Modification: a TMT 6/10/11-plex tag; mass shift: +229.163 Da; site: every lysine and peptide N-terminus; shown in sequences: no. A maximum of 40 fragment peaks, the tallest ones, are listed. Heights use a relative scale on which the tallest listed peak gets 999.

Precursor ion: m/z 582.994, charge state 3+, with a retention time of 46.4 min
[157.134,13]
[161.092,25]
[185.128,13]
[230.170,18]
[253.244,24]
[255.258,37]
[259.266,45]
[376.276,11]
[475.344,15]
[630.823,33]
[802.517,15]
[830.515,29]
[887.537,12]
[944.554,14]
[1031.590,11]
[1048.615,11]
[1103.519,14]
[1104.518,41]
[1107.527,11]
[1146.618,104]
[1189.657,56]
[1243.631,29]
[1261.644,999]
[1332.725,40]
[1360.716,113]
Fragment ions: y2 161.092, b3 830.515, b4 887.537, b5 944.554, b6 1031.590, b7 1146.618, b8 1261.644, b9 1360.716, b8-H2O 1243.631, a3 802.517, a9 1332.725, internal-IA-CO 157.134, internal-IA 185.128, cleaved tag 230.170
Top hit: KNEGGSDDVIIAA
Confidence in the match: 0.99
Other possibilities: none in contention
Molecular formula: C69[13C]8H129N17[15N]2O26; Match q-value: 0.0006; Source protein: Seed biotin-containing protein SBP65 (KIW84_057599, A0A9D4X1H4); Location: 568-580; Taxon: Pisum sativum; Neutral mass: 1745.960 Da; Peptide ends: one end was not made by the enzyme; Order not shown by the fragments: K1-E3

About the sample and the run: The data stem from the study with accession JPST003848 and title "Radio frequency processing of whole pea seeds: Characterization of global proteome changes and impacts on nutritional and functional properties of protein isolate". The analysed material came from Lathyrus oleraceus subsp. oleraceus. Sample details: material: seed protein isolate. The proteins had been digested by trypsin. What were the spectra measured on? Q Exactive.